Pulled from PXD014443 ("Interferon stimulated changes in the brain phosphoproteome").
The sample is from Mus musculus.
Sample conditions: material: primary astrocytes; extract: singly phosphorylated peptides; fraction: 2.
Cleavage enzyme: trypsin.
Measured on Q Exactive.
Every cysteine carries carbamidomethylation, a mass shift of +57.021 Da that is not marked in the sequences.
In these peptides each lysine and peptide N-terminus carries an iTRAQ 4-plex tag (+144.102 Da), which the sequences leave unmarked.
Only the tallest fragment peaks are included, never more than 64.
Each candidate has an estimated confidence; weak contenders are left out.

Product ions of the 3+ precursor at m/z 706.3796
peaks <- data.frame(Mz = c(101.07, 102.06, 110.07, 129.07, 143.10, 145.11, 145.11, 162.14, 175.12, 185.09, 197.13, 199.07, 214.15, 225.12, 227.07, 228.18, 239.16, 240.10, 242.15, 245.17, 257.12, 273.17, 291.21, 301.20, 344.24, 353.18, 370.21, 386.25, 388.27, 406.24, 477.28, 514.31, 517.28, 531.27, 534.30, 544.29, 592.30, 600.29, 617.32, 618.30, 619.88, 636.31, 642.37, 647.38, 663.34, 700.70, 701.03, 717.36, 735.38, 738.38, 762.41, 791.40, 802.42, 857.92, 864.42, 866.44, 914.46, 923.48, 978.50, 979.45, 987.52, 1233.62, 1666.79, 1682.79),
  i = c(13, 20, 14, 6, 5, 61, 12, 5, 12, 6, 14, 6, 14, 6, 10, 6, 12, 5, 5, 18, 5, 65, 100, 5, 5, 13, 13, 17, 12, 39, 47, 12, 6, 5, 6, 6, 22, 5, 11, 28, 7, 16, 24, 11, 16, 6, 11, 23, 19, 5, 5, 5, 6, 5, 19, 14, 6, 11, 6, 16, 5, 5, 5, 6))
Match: QIQQLESNNRDLQDK, near certain, 99%
PTMs: only the fixed ones | Theoretical neutral mass: 2116.1116 Da | Explained intensity: 51% | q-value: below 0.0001 | From protein: Rho-associated protein kinase 2 (Rock2, P70336) | Protein positions: 591-605 | Observed mass: 2116.117 Da | Residues the ladder does not order: L5-E6, S7-R10
Peaks accounted for:
291.21 y1
406.24 y2
534.30 y3
647.38 y4
762.41 y5
1233.62 y9
617.32 y9++
738.38 y11++
802.42 y12++
866.44 y13++
273.17 b1
386.25 b2
514.31 b3
642.37 b4
517.28 y3-NH3
857.92 y13-NH3++
245.17 a1
700.70 precursor-NH3+++
370.21 int IQQ
101.07 immonium Q
102.06 immonium E
145.11 intact tag
701.03 precursor-NH3+++ isotope